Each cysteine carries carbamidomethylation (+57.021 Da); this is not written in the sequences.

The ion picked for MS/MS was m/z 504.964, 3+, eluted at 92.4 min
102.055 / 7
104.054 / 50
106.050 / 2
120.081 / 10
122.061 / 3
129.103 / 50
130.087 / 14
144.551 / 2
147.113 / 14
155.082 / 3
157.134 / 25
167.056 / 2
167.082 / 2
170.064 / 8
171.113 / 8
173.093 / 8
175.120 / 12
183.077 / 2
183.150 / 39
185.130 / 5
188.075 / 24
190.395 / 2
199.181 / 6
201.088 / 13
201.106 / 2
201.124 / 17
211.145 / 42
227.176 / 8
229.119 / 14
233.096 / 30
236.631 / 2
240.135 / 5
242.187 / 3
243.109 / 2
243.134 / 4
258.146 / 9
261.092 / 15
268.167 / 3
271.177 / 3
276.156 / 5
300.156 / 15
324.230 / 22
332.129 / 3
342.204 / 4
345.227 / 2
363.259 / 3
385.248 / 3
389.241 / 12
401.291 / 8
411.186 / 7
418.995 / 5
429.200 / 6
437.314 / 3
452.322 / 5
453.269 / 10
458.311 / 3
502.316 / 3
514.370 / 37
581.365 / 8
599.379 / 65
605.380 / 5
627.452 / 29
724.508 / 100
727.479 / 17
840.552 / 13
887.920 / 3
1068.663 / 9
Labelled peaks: {"599.379": "y5+", "104.054": "immonium M", "129.103": "y1-H2O+", "233.096": "a2+", "324.230": "internal-PLL", "727.479": "y6+", "300.156": "internal-AID", "261.092": "b2+", "147.113": "y1+", "130.087": "y1-NH3+", "840.552": "y7+", "389.241": "y3+", "453.269": "internal-PLLE", "258.146": "y2-H2O+", "1068.663": "y9+", "581.365": "y5-H2O+", "102.055": "immonium E", "429.200": "internal-EAID", "276.156": "y2+", "452.322": "internal-ILKP", "342.204": "internal-IDI", "332.129": "b3+"}
Possible peptides:
* MEAIDILKPLLEK - firm
PTMs: none | Elemental formula: C69H121N15O20S | Explained intensity: 44% | Backbone bonds with an ion: 9 of 12 | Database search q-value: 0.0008

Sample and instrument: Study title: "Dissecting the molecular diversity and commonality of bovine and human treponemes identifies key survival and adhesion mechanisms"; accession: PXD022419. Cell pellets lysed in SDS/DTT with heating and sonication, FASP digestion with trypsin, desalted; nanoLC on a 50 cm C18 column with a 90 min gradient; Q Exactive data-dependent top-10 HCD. Recorded for this sample: organism: Treponema sp. T19; material: cell pellet. Proteins were subjected to digestion with trypsin. Instrument | Q Exactive.